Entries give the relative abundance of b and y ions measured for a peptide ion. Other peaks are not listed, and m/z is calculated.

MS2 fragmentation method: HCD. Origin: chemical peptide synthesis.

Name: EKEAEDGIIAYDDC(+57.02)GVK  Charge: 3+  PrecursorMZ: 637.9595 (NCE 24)
-----
• 129.576 → 1 b2^2
• 147.113 → 4 y1
• 258.145 → 1 b2
• 303.203 → 2 y3
• 380.161 → 2 b7^2
• 387.187 → 1 b3
• 428.679 → 16 y7^2
• 436.703 → 11 b8^2
• 458.225 → 3 b4
• 463.233 → 7 y4
• 464.197 → 9 y8^2
• 493.245 → 11 b9^2
• 520.740 → 19 y9^2
• 528.764 → 6 b10^2
• 578.260 → 10 y5
• 587.267 → 2 b5
• 693.287 → 43 y6
• 702.294 → 2 b6
• 759.316 → 22 b7
• 856.351 → 100 y7
• 872.400 → 78 b8
• 927.388 → 98 y8
• 985.484 → 17 b9
• 1040.472 → 29 y9
• 1056.521 → 9 b10
-----

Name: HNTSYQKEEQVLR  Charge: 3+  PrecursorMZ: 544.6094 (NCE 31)
-----
• 175.119 → 23 y1
• 252.109 → 43 b2
• 288.203 → 15 y2
• 353.157 → 7 b3
• 387.271 → 16 y3
• 440.189 → 20 b4
• 451.259 → 18 y7^2
• 494.728 → 14 b8^2
• 515.330 → 33 y4
• 559.249 → 8 b9^2
• 596.820 → 8 y9^2
• 603.252 → 31 b5
• 623.278 → 2 b10^2
• 640.336 → 11 y10^2
• 644.373 → 71 y5
• 672.813 → 3 b11^2
• 690.859 → 31 y11^2
• 729.355 → 1 b12^2
• 731.311 → 36 b6
• 747.881 → 57 y12^2
• 773.415 → 100 y6
• 859.406 → 5 b7
• 901.510 → 47 y7
• 1029.569 → 10 y8
• 1192.632 → 3 y9
• 1279.664 → 3 y10
-----

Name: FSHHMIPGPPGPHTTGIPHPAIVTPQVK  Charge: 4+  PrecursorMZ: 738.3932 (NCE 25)
-----
• 147.113 → 16 y1
• 246.181 → 5 y2
• 372.167 → 14 b3
• 471.293 → 6 y4
• 476.795 → 100 y9^2
• 509.226 → 12 b4
• 572.340 → 6 y5
• 640.266 → 14 b5
• 666.997 → 31 b19^3
• 671.409 → 13 y6
• 682.049 → 16 y20^3
• 696.835 → 7 b13^2
• 723.027 → 18 b21^3
• 733.408 → 98 y22^3
• 753.350 → 41 b6
• 760.721 → 13 b22^3
• 771.102 → 24 y23^3
• 784.493 → 18 y7
• 814.782 → 10 y24^3
• 827.427 → 11 b24^3
• 855.530 → 7 y8
• 860.469 → 24 y25^3
• 882.936 → 31 b17^2
• 902.464 → 12 b26^3
• 907.424 → 8 b8
• 952.583 → 31 y9
• 974.044 → 8 y19^2
• 999.991 → 48 b19^2
-----

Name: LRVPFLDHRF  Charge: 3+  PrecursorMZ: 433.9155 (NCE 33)
-----
• 166.086 → 7 y1
• 185.134 → 2 b3^2
• 230.127 → 11 y3^2
• 233.660 → 5 b4^2
• 270.192 → 20 b2
• 287.640 → 4 y4^2
• 322.187 → 8 y2
• 344.182 → 3 y5^2
• 369.261 → 80 b3
• 459.246 → 100 y3
• 466.243 → 2 y7^2
• 466.314 → 2 b4
• 574.273 → 39 y4
• 593.828 → 1 y9^2
• 613.382 → 60 b5
• 687.357 → 18 y5
• 726.466 → 2 b6
• 834.426 → 5 y6
• 841.493 → 6 b7
-----

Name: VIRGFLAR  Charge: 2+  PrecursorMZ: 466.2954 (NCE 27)
-----
• 175.119 → 100 y1
• 213.160 → 18 b2
• 246.156 → 3 y2
• 359.240 → 4 y3
• 360.219 → 12 y6^2
• 369.261 → 19 b3
• 416.761 → 3 y7^2
• 506.309 → 3 y4
• 563.330 → 62 y5
• 573.351 → 12 b5
• 686.435 → 46 b6
• 757.472 → 87 b7
-----

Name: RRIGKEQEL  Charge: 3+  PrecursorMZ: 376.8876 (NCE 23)
-----
• 132.102 → 25 y1
• 261.145 → 2 y2
• 306.209 → 4 b5^2
• 370.730 → 12 b6^2
• 434.759 → 65 b7^2
• 499.281 → 100 b8^2
-----

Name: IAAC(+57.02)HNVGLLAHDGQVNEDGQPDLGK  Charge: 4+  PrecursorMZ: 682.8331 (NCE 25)
-----
• 147.113 → 3 y1
• 159.113 → 1 y3^2
• 185.128 → 11 b2
• 204.134 → 13 y2
• 256.166 → 1 b3
• 265.153 → 19 y5^2
• 317.218 → 11 y3
• 329.182 → 1 y6^2
• 334.153 → 2 b6^2
• 357.693 → 1 y7^2
• 383.687 → 3 b7^2
• 412.198 → 3 b8^2
• 415.206 → 2 y8^2
• 432.245 → 3 y4
• 468.740 → 5 b9^2
• 479.727 → 2 y9^2
• 519.925 → 10 b15^3
• 525.282 → 5 b10^2
• 529.298 → 100 y5
• 536.749 → 4 y10^2
• 552.947 → 2 b16^3
• 560.800 → 1 b11^2
• 586.283 → 1 y11^2
• 590.962 → 6 b17^3
• 629.330 → 4 b12^2
• 633.976 → 11 b18^3
• 650.312 → 1 y12^2
• 657.357 → 3 y6
• 667.298 → 6 b6
• 672.318 → 2 b19^3
• 678.823 → 10 y13^2
• 686.843 → 4 b13^2
• 691.325 → 3 b20^3
• 714.378 → 33 y7
• 766.362 → 5 b22^3
• 766.366 → 5 b7
• 779.383 → 79 b15^2
• 823.388 → 5 b8
• 828.917 → 58 b16^2
• 829.405 → 81 y8
• 840.385 → 1 y16^2
• 848.735 → 5 y24^3
• 861.407 → 3 b25^3
• 872.414 → 5 y25^3
• 885.939 → 26 b17^2
• 936.472 → 6 b9
• 950.460 → 9 b18^2
• 958.448 → 12 y9
• 981.979 → 2 y19^2
• 1007.974 → 5 b19^2
• 1036.484 → 4 b20^2
• 1049.556 → 2 b10
• 1072.491 → 6 y10
• 1100.514 → 4 b21^2
• 1120.593 → 2 b11
• 1206.553 → 1 b23^2
-----

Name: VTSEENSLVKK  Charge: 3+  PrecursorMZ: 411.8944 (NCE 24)
-----
• 147.113 → 15 y1
• 201.123 → 18 b2
• 275.208 → 4 y2
• 344.721 → 2 y6^2
• 374.276 → 4 y3
• 409.243 → 5 y7^2
• 473.764 → 16 y8^2
• 487.360 → 2 y4
• 517.280 → 100 y9^2
• 567.804 → 97 y10^2
• 574.392 → 4 y5
• 688.435 → 6 y6
• 817.478 → 12 y7
• 946.520 → 5 y8
-----